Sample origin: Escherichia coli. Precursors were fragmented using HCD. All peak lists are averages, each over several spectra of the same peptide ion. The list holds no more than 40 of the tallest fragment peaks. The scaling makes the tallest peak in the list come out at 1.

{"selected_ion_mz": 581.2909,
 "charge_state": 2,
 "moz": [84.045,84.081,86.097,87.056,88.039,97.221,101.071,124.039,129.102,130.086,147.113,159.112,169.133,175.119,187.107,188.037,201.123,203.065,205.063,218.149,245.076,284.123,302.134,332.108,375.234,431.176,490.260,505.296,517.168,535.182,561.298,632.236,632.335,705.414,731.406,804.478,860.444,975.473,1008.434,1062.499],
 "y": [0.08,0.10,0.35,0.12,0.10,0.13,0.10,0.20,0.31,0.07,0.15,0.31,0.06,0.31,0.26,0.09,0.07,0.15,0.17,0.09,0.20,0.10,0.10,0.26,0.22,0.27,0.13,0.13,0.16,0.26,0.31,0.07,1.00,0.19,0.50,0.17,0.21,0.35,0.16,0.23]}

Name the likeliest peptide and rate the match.
VSDEVAADTVR - confident

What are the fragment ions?
632.335: y6
731.406: y7
975.473: y9
159.112: a2
561.298: y5
175.119: y1
431.176: b4
187.107: b2
332.108: internal SDE
1062.499: y10
375.234: y3
860.444: y8
245.076: internal DE
203.065: internal SD
490.260: y4
88.039: D immonium
302.134: b3
284.123: b3-18
84.045: E-18 immonium
201.123: internal TV

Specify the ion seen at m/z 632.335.
m/z 632.335 represents y6, namely the last 6 residues (AADTVR), charge 1+.